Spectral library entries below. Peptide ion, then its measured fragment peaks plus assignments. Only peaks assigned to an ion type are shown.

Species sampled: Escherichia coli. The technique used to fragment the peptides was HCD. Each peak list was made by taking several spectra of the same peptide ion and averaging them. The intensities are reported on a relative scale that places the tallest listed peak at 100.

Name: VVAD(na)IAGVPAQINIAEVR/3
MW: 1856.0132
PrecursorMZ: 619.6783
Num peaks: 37
141.103 3 int. PA-CO
143.118 5 int. VA-CO
157.134 3 int. IA-CO
158.093 4 y1-NH3
169.097 4 int. PA
171.114 5 int. VA
171.150 90 a2
175.119 33 y1
185.129 3 int. IA
197.129 3 int. VP
199.145 46 b2
201.124 6 int. EV-CO
229.119 3 int. EV
257.161 4 y2-NH3
270.182 6 b3
274.188 53 y2
297.156 4 int. PAQ
300.156 8 int. AEV
403.231 3 y3
428.214 3 int. NIAE
474.268 13 y4
587.353 7 y5
684.369 7 y6-NH3
701.395 15 y6
719.404 6 a8
747.402 4 b8
785.914 3 y15-NH3²⁺
794.427 26 y15²⁺
814.481 8 y7
820.939 4 y16-H2O²⁺
821.436 7 y16-NH3²⁺
829.946 100 y16²⁺
879.478 18 y17²⁺
887.492 3 a10
915.490 3 b10
942.538 3 y8
1043.552 6 b11
Certainty: high, 99%

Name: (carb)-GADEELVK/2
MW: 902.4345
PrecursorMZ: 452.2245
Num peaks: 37
101.035 52 b1
102.055 5 E immonium
129.102 23 y1-H2O
130.086 36 y1-NH3
144.077 8 a2
147.113 61 y1
159.076 6 int. AD-CO
172.072 19 b2
185.165 4 int. LV-CO
187.071 11 int. AD
213.159 3 int. LV
215.139 4 int. EL-CO
217.082 10 int. DE-CO
228.171 5 y2-H2O
243.134 10 int. EL
245.077 31 int. DE
246.181 42 y2
259.092 12 int. EE
287.099 8 b3
316.114 4 int. ADE
354.165 7 int. EEL-H2O
356.109 7 int. DEE-H2O
359.265 20 y3
372.176 10 int. EEL
374.119 60 int. DEE
416.141 7 b4
445.156 8 int. ADEE
470.298 7 y4-H2O
487.203 34 int. DEEL
488.308 26 y4
545.183 5 b5
599.339 11 y5-H2O
617.350 39 y5
714.367 11 y6-H2O
715.361 4 y6-H2O+i
732.377 100 y6
803.414 16 y7
Certainty: high, 99%